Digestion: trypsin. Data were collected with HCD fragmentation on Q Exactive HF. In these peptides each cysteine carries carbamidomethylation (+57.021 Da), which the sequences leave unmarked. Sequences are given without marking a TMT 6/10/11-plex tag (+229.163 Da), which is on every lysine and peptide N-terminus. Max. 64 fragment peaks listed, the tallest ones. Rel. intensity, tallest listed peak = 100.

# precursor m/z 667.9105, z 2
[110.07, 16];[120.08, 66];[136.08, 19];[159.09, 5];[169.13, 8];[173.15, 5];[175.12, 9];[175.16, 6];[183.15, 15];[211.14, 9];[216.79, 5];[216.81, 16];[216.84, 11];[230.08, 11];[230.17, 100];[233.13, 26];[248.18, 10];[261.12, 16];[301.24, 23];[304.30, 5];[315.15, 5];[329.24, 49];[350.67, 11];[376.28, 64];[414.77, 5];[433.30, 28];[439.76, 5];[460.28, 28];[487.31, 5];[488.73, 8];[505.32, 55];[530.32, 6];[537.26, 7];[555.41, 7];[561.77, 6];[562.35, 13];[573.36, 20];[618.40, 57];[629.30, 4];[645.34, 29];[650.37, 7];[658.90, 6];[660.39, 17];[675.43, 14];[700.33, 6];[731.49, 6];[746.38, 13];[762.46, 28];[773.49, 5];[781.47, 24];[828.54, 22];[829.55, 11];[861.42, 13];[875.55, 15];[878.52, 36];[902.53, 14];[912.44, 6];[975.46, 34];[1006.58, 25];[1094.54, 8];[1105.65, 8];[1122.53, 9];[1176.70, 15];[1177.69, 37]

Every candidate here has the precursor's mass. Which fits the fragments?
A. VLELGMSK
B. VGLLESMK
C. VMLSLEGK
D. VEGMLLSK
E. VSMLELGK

Candidate C. The b and y ion matches total 3 for A, 3 for B, 13 for C, 3 for D and 8 for E.

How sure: 99%
Assignments:
376.28 y1
433.30 y2
562.35 y3
675.43 y4
762.46 y5
875.55 y6
1006.58 y7
329.24 b1
460.28 b2
573.36 b3
660.39 b4
773.49 b5
902.53 b6
301.24 a1
658.90 precursor-H2O++
230.17 cleaved tag